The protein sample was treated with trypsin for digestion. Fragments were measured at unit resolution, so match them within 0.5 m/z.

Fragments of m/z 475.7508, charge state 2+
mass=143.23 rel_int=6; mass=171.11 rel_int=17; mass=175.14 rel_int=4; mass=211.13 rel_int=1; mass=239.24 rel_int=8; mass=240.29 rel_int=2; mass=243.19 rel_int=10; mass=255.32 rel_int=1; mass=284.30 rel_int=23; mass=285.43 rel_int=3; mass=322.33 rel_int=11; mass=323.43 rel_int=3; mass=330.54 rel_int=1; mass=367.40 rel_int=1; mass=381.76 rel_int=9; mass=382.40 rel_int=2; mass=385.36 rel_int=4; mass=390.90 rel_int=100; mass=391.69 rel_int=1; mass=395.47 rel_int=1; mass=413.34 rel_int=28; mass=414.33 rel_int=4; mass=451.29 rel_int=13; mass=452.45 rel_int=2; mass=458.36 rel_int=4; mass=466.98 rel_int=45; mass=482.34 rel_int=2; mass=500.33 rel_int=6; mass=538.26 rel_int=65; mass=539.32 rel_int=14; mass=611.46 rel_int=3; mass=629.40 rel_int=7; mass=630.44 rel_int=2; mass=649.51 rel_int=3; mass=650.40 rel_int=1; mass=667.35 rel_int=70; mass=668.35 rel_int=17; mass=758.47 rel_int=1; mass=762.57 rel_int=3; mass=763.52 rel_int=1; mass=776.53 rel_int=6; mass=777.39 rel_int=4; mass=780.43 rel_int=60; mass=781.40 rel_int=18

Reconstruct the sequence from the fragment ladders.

The precursor ion (m/z 475.7508, charge 2+) has a neutral mass of 949.487 Da.

The y ladder begins at 19.018 (water plus a proton) and is read from the C-terminus:
y1 175.14: +156.12 = R
y2 322.33: +147.19 = F
y3 451.29: +128.96 = E
y4 538.26: +86.97 = S
y5 667.35: +129.09 = E
y6 780.43: +113.08 = L/I
Between the last y ion and the whole peptide (MH+): 170.06 = a gap that fits A + V, or G + L/I (order open)

From a start of one proton (1.007), the b ions read from the N-terminal end:
b2 171.11: +170.10 = a gap that fits A + V, or G + L/I (order open)
b3 284.30: +113.19 = L/I
b4 413.34: +129.04 = E
b5 500.33: +86.99 = S
b6 629.40: +129.07 = E
b7 776.53: +147.13 = F
From the last b ion to the whole peptide (MH+ - H2O): 155.95 = R

Partial sequence: {170.10}LESEFR. L stands for leucine or isoleucine, which have the same mass.

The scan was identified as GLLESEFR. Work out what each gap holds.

- GL: calculated 170.106, observed 170.10
The whole peptide comes to 949.487 Da, against 949.487 measured.

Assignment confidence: firm, 99%
Assigned peaks:
  143.23 a2+
  171.11 b2+
  175.14 y1+
  284.30 b3+
  322.33 y2+
  381.76 y6-H2O++
  385.36 a4+
  390.90 y6++
  413.34 b4+
  414.33 b4+ 13C
  451.29 y3+
  452.45 y3+ 13C
  466.98 precursor-H2O++
  482.34 b5-H2O+
  500.33 b5+
  538.26 y4+
  539.32 y4+ 13C
  611.46 b6-H2O+
  629.40 b6+
  630.44 b6+ 13C
  667.35 y5+
  668.35 y5+ 13C
  758.47 b7-H2O+
  762.57 y6-H2O+
  776.53 b7+
  777.39 b7+ 13C
  780.43 y6+
  781.40 y6+ 13C